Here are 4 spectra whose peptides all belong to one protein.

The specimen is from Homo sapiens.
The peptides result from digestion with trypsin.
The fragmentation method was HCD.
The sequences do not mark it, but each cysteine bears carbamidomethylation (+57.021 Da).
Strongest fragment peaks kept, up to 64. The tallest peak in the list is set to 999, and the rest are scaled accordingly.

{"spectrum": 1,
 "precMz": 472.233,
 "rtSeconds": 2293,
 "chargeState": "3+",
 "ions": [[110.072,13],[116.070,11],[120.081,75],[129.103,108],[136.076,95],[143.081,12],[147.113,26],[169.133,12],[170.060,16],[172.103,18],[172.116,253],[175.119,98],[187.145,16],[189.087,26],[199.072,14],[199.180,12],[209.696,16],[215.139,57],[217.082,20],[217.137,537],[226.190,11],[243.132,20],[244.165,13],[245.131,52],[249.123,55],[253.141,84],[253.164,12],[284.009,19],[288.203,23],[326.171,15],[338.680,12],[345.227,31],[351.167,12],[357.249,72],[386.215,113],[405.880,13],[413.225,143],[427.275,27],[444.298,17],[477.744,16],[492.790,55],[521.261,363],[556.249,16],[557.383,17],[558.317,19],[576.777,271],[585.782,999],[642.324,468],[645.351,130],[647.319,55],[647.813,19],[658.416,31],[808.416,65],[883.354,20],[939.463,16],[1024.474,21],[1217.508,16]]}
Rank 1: MIESEYSMRLR
Conf.: very high, 99%
Assigned peaks:
Y immonium	136.076
y1	175.119
ES-CO internal	189.087
ES-H2O internal	199.072
IE-CO internal	215.139
ES internal	217.082
a2	217.137
IE internal	243.132
b2	245.131
y2	288.203
y6(2+)	413.225
y3-NH3	427.275
y7(2+)	477.744
y8(2+)	521.261
y4-NH3	558.317
y9-H2O(2+)	576.777
y9(2+)	585.782
y10(2+)	642.324
y5-NH3	645.351
y6-NH3	808.416

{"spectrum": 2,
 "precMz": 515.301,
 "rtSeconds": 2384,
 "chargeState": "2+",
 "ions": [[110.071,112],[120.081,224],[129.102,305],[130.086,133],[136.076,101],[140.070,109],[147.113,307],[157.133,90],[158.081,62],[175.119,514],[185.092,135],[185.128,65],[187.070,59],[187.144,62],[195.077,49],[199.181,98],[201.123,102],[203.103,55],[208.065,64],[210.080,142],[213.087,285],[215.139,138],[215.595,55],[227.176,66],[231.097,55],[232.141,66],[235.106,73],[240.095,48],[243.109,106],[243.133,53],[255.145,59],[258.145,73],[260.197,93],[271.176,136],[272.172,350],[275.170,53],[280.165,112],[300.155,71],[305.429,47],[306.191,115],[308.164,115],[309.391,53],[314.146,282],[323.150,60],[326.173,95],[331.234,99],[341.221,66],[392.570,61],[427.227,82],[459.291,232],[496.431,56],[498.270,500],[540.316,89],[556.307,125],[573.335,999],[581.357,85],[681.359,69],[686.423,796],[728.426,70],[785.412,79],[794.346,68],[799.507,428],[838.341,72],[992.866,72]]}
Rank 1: ETLLNQAIK
Conf.: very high, 99%
Assigned peaks:
y1-H2O	129.102
y1-NH3	130.086
y1	147.113
a2	203.103
b2-H2O	213.087
b2	231.097
y2	260.197
NQA internal	314.146
b3-H2O	326.173
y3	331.234
LNQA internal	427.227
y4	459.291
y5-NH3	556.307
y5	573.335
b6-H2O	681.359
y6	686.423
y7	799.507

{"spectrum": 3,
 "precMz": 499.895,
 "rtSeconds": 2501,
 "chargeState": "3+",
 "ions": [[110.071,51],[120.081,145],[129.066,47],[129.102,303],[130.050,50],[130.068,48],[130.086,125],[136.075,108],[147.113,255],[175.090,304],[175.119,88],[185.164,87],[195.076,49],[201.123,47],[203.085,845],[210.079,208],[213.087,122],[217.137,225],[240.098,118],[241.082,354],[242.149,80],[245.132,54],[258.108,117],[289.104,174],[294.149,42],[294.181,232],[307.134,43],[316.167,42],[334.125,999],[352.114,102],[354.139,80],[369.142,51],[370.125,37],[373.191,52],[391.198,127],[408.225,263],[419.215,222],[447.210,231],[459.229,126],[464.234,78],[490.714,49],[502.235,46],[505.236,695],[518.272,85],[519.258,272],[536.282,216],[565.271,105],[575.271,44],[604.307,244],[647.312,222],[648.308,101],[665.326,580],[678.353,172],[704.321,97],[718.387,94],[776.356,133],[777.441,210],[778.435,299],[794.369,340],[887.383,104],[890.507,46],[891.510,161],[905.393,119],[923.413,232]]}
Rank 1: MAMIQEEEQNFK
Conf.: very high, 99%
Assigned peaks:
F immonium	120.081
y1-H2O	129.102
y1-NH3	130.086
y1	147.113
a2	175.090
b2	203.085
MI-CO internal	217.137
QE-H2O internal	240.098
IQ internal	242.149
MI internal	245.132
QE internal	258.108
y2	294.181
AMI internal	316.167
b3	334.125
MIQ internal	373.191
y3-NH3	391.198
y3	408.225
a4	419.215
b4	447.210
MIQE internal	502.235
y4-H2O	518.272
y4-NH3	519.258
y4	536.282
b5	575.271
y5-H2O	647.312
y5	665.326
y6-H2O	776.356
y6	794.369
y7-H2O	905.393
y7	923.413

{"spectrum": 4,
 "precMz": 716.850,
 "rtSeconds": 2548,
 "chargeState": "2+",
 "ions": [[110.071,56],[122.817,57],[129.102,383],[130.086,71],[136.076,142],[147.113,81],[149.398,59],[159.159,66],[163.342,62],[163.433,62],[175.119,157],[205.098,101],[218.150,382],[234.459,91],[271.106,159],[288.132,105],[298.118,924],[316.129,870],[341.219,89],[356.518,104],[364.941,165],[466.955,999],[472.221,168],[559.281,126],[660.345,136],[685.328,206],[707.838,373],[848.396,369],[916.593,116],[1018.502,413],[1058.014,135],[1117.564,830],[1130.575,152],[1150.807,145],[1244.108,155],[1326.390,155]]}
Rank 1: WQ(deam)VGIYHGSADAK
Conf.: very high, 98%
Assigned peaks:
H immonium	110.071
y1-H2O	129.102
y1-NH3	130.086
Y immonium	136.076
y1	147.113
y2	218.150
a2	288.132
b2-H2O	298.118
b2	316.129
b4	472.221
y11(2+)	559.281
y7	685.328
parent-H2O(2+)	707.838
y8	848.396
y10	1018.502
y11	1117.564

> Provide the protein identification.
Probable E3 ubiquitin-protein ligase TRIML2 (TRIML2, Q8N7C3).

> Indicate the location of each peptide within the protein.
MAMIQEEEQNFK (91-102), MIESEYSMRLR (104-114), ETLLNQAIK (138-146), WQVGIYHGSADAK (316-328).

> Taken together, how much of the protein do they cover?
10% coverage, from 45 of 437 residues.